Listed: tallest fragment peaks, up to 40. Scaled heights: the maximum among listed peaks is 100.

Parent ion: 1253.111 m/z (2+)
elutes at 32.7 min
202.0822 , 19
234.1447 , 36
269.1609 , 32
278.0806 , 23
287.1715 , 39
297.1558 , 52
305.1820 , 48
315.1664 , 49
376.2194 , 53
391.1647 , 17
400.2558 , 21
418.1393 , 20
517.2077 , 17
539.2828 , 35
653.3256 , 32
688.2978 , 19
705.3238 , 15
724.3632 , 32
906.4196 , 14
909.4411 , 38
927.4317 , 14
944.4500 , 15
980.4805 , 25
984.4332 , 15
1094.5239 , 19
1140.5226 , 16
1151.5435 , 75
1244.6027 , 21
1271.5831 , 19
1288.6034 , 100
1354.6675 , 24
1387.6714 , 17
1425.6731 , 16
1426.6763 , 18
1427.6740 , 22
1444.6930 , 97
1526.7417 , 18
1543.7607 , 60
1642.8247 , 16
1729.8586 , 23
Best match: GGSIINM[+31.9898]ASVVGVHGNAGQANYAASK
Reliability: strong, 85%
Competing matches: something else (very weak, 15%)
Modified residues: dioxidation on M7; Chemical formula: C104H169N33O37S; Cleavages seen: 19 of 25; From protein: 3-oxoacyl-[acyl-carrier-protein] reductase (fabG, A0A0H5BA35); Location: 135-160; Observed mass: 2504.207 Da; Residues whose order the peaks leave open: G1-S3, I5-M7, G18-Q19, S25-K26
Fragment matches: b3+ (202.0822); y2+ (234.1447); internal-NM[+31.9898] (278.0806); y3-H2O+ (287.1715); b4-H2O+ (297.1558); y3+ (305.1820); b4+ (315.1664); y4+ (376.2194); internal-INM[+31.9898] (391.1647); y5+ (539.2828); y6+ (653.3256); b7-NH3+ (688.2978); b7+ (705.3238); y7+ (724.3632); y9+ (909.4411); b10-H2O+ (944.4500); y10+ (980.4805); y11+ (1094.5239); y12+ (1151.5435); prec-NH3++ (1244.6027); y13-NH3+ (1271.5831); y13+ (1288.6034); b14+ (1354.6675); y14+ (1387.6714); y15-H2O+ (1426.6763); y15-NH3+ (1427.6740); y15+ (1444.6930); y16-NH3+ (1526.7417); y16+ (1543.7607); y17+ (1642.8247); y18+ (1729.8586)

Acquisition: Sample from Prevotella intermedia ATCC 25611 = DSM 20706. Digestion enzyme: trypsin. The peptide ions were fragmented by HCD; the mass spectrometer was Orbitrap Fusion Lumos.